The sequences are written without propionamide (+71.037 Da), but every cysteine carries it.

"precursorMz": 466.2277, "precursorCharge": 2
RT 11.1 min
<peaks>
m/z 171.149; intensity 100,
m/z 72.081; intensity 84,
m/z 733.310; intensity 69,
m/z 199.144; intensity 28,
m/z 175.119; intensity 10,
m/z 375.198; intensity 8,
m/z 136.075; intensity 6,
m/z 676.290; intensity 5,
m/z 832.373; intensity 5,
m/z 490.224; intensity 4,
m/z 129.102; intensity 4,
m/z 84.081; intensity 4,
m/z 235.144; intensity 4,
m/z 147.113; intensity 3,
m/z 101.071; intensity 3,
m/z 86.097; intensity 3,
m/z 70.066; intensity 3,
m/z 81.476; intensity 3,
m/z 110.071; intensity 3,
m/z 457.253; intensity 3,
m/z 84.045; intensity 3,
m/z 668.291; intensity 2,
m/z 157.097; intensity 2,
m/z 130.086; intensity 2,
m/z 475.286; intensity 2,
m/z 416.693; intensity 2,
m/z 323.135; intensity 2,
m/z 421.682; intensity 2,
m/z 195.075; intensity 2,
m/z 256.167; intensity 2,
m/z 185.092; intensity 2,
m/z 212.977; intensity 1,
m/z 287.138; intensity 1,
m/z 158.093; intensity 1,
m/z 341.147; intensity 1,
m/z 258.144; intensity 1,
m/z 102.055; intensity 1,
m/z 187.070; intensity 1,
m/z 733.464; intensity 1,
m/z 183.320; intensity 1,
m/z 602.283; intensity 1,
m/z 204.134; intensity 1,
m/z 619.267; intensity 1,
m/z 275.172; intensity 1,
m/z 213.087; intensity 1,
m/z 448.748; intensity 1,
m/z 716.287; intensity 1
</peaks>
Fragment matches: 171.149 a2; 72.081 V immonium; 733.310 y7; 199.144 b2; 175.119 y1; 375.198 y3; 676.290 y6; 832.373 y8; 490.224 y4; 129.102 internal VG-CO; 84.045 E-H2O immonium; 157.097 internal VG; 416.693 y8++; 256.167 b3; 287.138 y2-NH3; 158.093 y1-NH3; 102.055 E immonium; 187.070 internal GE; 619.267 y5; 716.287 y7-NH3
Candidate: VVGGEDAER, probability 0.99
PTMs: none | Precursor error: +0.2 ppm | Bonds covered: 7 of 8 | From protein: Coagulation factor IX (F9, P00741) | Protein positions: 228-236 | Protein's organism: Bos taurus | Precursor neutral mass: 930.441 Da

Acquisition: Sample: Bos taurus. The study asks why Holstein dairy cows with high milk urea concentrations have lower renal clearance of urea, uric acid and creatinine. It compares renal clearance and the kidney cortex and medulla proteome of 9 high-milk-urea cows with 9 low-milk-urea cows kept on the same diet. Sample details: strain: German Holstein; material: kidney cortex and medulla; medium: total mixed ration, 15% crude protein. Digested with trypsin. The instrument used was Q Exactive HF.